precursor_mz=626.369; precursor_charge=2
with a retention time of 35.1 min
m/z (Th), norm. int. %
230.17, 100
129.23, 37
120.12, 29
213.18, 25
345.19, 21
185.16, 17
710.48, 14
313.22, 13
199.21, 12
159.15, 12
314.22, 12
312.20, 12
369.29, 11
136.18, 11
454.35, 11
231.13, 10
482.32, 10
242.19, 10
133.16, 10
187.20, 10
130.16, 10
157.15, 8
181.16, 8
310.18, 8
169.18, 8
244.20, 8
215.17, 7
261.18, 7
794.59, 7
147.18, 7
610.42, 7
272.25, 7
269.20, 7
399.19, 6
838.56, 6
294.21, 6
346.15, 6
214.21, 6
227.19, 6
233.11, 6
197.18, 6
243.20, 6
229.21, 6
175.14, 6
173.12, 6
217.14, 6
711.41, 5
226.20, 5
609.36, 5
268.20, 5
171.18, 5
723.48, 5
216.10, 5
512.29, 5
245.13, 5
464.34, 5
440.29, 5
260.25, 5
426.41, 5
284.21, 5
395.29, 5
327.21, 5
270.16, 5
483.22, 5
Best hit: ALKPTLGLIDPN (almost certain, 99%)
PTMs: none
Formula: C57H98N14O17
Matched intensity: 36%
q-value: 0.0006
Protein match: Probable hydroxyacid-oxoacid transhydrogenase, mitochondrial (LOC100577856, A0A7M7MPS4)
Protein positions: 220-231
Measured neutral mass: 1250.723 Da
Termini: one end was not made by the enzyme
What each peak is:
133.16 → y1
157.15 → a2
185.16 → b2
213.18 → y2-17
230.17 → y2
313.22 → b3
327.21 → y3-18
345.19 → y3
440.29 → y4-18
454.35 → b9^2
610.42 → y6-18
723.48 → y7-18
794.59 → b8

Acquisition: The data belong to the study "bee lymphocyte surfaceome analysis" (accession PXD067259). Species: Apis mellifera. The sample: material: hemocytes; extract: cell-surface tryptic shaving peptides. The proteins were cleaved with trypsin. Acquisition: HCD on Orbitrap Exploris 240. MS2 resolution: low (0.5 m/z tolerance).